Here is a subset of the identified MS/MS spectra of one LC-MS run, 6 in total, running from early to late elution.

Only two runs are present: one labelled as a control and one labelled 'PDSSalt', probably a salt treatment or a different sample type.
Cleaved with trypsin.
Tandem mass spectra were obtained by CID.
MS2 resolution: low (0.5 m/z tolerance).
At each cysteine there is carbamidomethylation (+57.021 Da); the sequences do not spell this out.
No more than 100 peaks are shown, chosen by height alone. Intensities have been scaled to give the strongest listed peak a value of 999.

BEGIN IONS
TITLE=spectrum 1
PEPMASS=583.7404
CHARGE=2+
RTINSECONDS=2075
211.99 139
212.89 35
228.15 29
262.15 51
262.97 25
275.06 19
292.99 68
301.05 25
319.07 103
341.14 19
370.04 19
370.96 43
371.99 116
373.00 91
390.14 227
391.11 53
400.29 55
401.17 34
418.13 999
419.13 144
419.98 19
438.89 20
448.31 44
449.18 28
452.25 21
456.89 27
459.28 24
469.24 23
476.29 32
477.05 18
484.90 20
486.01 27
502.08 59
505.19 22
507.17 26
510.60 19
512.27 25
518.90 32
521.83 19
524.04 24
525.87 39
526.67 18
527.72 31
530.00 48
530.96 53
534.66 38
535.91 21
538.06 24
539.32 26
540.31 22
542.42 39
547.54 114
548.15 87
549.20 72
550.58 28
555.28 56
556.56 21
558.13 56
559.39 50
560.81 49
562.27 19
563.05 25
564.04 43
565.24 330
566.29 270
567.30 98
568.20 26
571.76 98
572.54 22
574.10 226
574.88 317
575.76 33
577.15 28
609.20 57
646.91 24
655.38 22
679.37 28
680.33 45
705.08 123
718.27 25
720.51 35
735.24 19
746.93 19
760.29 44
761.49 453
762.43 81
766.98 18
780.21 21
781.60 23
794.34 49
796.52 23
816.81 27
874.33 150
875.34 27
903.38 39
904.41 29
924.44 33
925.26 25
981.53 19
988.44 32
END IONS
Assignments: 292.99 (y2 +NC), 609.20 (y5 +CGV), 558.13 (b6), 718.27 (b7 +C), 874.33 (b9 +GV), 988.44 (b10 +N), 574.88 (precursor-H2O++), 875.34 (b9 isotope)
Best hit: AVAMGQCGVNC (highly likely)
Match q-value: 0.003
Precursor neutral mass: 1165.466 Da

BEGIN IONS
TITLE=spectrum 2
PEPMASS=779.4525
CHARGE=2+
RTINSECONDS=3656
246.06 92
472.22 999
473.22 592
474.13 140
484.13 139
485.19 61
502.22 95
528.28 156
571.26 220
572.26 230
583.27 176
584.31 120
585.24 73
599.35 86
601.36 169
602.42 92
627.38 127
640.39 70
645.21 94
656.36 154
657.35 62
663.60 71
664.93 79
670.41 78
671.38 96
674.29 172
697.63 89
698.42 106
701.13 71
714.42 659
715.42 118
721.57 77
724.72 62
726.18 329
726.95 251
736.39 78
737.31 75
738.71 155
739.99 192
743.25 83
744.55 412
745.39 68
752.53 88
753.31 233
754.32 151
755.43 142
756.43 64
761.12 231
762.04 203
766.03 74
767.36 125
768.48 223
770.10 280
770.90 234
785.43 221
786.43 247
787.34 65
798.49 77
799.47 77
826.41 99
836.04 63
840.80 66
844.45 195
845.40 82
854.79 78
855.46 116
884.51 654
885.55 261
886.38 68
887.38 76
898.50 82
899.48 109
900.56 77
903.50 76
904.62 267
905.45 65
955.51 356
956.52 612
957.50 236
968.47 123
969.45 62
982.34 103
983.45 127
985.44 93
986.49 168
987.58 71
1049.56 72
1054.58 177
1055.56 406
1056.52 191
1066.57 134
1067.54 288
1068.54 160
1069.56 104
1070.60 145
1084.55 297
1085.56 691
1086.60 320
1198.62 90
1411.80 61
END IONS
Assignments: 246.06 (y2 +VK), 714.42 (y7), 785.43 (y8 +A), 884.51 (y9 +V), 983.45 (y10 +V), 1070.60 (y11 +S), 674.29 (b6), 844.45 (b8 +VA), 1085.56 (b11 +PSG), 1411.80 (b14 +INV), 599.35 (y6-H2O), 640.39 (y13-H2O++), 656.36 (b6-H2O), 826.41 (b8-H2O), 1067.54 (b11-H2O), 1198.62 (y12 or b12), 715.42 (y7 isotope), 845.40 (b8 isotope), 885.55 (y9 isotope), 1086.60 (b11 isotope)
Best hit: FLVQSVVAPSGINVK (almost certain)
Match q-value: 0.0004
Precursor neutral mass: 1556.890 Da

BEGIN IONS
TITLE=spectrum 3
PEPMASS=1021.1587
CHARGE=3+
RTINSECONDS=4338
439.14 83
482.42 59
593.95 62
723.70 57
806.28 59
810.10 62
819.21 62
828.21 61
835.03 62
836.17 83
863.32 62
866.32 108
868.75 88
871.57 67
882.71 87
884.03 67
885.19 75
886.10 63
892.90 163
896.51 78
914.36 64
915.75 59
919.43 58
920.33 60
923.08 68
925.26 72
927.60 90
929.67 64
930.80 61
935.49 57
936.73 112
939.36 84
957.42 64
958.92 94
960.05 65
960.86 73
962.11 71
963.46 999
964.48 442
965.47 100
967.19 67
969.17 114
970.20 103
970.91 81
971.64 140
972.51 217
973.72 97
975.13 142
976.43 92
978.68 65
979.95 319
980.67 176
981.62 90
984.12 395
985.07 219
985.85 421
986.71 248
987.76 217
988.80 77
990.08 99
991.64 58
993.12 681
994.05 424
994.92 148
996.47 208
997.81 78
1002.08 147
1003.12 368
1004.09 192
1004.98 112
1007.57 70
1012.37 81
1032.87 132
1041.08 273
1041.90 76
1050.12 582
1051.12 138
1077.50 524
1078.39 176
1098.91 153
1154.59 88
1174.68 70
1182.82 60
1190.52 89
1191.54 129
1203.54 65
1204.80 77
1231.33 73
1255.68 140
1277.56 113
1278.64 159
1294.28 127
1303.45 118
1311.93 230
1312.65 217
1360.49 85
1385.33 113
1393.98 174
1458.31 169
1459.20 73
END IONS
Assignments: 439.14 (y3 +YEK), 866.32 (y7), 963.46 (y8 +P), 482.42 (y8++), 1077.50 (y9 +N), 1190.52 (y10 +L), 1277.56 (y11 +S), 868.75 (y15++), 1012.37 (b9), 892.90 (b16++), 936.73 (b17++ +S), 993.12 (b18++ +L), 1050.12 (b19++ +N), 1191.54 (b22++ +PGE), 1393.98 (b25++ +QIY), 1458.31 (b26++ +E), 927.60 (b17-H2O++), 984.12 (b18-H2O++), 1041.08 (b19-H2O++), 1098.91 (b20++ or y19++), 1255.68 (b11 or b23++), 964.48 (y8 isotope), 1078.39 (y9 isotope)
Best hit: SSHLPLTEFDQALDTESLNPGEQIYEK (almost certain)
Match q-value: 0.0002
Precursor neutral mass: 3060.454 Da

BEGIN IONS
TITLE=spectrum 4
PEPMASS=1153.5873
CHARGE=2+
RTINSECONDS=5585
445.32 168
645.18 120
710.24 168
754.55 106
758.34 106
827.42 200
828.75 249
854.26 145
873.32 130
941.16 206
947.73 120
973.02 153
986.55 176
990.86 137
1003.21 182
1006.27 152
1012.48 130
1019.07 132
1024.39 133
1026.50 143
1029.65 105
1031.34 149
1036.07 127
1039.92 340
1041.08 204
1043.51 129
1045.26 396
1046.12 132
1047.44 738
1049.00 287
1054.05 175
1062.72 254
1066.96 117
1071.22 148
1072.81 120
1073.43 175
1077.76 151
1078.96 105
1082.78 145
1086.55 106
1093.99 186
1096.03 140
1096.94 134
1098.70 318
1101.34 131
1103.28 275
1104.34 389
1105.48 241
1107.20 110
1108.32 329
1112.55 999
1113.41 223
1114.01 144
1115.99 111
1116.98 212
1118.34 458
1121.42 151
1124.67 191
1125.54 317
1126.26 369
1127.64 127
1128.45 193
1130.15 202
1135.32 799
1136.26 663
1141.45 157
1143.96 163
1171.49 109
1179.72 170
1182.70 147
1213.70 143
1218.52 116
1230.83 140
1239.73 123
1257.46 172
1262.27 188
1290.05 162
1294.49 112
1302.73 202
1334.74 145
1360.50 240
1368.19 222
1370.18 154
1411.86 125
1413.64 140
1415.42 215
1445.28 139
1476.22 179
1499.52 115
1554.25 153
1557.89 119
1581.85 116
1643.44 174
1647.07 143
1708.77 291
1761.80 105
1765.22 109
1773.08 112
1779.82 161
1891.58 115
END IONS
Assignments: 445.32 (y4), 645.18 (y6 +AE), 758.34 (y7 +I), 1047.44 (y10 +GTM), 1708.77 (y16), 1779.82 (y17 +A), 1118.34 (y22++), 1761.80 (y17-H2O), 1128.45 (b12-H2O)
Best hit: AIAAISAGNDDFIGTMIAEAINK (highly likely)
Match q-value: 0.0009
Precursor neutral mass: 2305.160 Da

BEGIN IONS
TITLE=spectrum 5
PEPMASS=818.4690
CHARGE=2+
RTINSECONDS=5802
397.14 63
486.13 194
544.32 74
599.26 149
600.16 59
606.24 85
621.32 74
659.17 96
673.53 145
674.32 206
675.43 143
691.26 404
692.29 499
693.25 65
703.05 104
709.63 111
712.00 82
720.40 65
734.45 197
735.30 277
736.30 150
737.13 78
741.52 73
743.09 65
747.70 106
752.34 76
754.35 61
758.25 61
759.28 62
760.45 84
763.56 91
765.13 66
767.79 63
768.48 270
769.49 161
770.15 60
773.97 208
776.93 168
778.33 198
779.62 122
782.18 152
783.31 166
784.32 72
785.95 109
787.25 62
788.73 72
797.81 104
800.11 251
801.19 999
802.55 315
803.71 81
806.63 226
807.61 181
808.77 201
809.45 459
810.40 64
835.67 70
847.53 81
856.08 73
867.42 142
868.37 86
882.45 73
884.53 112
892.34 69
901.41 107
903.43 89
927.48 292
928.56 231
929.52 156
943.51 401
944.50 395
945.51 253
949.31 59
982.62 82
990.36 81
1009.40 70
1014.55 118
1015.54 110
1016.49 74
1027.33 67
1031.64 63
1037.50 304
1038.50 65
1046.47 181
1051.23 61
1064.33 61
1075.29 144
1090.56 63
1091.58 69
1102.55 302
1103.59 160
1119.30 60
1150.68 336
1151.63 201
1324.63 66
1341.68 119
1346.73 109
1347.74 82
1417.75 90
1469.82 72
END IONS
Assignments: 486.13 (y5), 599.26 (y6 +L), 882.45 (y9 +LGL), 754.35 (b8), 867.42 (b9 +L), 1037.50 (b11 +GL), 1150.68 (b12 +L), 1346.73 (b14 +PV), 1417.75 (b15 +A), 809.45 (precursor-H2O++), 600.16 (y6 isotope), 868.37 (b9 isotope), 1038.50 (b11 isotope), 1151.63 (b12 isotope), 1347.74 (b14 isotope)
Best hit: GVAGVIQELGLLPVAEA (highly likely)
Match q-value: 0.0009
Precursor neutral mass: 1634.923 Da

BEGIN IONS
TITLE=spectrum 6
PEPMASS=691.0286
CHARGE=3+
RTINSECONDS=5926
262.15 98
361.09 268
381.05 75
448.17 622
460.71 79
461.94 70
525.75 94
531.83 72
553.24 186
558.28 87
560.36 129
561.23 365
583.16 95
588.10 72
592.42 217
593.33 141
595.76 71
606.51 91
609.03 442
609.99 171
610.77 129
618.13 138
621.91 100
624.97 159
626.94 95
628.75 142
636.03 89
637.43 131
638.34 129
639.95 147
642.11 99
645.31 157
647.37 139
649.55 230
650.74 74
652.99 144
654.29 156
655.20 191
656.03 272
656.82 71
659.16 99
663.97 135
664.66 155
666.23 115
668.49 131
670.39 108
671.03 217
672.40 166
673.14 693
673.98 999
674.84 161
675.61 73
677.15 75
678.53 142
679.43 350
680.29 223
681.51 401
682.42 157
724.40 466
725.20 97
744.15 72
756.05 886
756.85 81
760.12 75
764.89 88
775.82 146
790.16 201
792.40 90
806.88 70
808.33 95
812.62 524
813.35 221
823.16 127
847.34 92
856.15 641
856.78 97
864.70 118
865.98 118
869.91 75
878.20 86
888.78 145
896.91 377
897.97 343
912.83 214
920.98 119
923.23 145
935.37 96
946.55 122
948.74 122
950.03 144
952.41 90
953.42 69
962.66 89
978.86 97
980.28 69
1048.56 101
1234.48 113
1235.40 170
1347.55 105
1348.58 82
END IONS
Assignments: 262.15 (y2 +SR), 361.09 (y3 +V), 448.17 (y4 +S), 561.23 (y5 +L), 724.40 (y6 +Y), 952.41 (y8 +DL), 760.12 (y14++), 553.24 (b4), 935.37 (b8), 1048.56 (b9 +L), 1234.48 (b11 +AD), 1347.55 (b12 +L), 673.98 (b12++), 756.05 (b13++ +Y), 812.62 (b14++ +L), 856.15 (b15++ +S), 609.03 (b11-H2O++), 725.20 (y6 isotope), 953.42 (y8 isotope), 1348.58 (b12 isotope)
Best hit: YIFEPIDGLADLYLSVSR (almost certain)
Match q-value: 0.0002
Precursor neutral mass: 2070.064 Da